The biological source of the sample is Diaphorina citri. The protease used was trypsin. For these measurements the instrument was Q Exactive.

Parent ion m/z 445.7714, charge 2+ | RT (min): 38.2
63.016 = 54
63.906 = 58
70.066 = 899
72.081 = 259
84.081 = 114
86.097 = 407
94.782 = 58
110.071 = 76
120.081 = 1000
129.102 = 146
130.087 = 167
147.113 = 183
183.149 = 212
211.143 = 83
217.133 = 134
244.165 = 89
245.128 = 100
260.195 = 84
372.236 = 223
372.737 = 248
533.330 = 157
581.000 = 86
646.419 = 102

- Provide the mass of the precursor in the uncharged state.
  Applying (m/z − 1.00728) × 2 yields 889.528 Da.

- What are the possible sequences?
  FPLTATLK
Confidence in the match: almost certain

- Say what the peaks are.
  imm(P) 70.066, imm(K-NH3) 84.081, imm(L/I) 86.097, imm(F) 120.081, y1-H2O+ 129.102, y1-NH3+ 130.087, y1+ 147.113, int(PL-CO) 183.149, int(PL) 211.143, a2+ 217.133, b2+ 245.128, y2+ 260.195, y7++ 372.236, y5+ 533.330, y6+ 646.419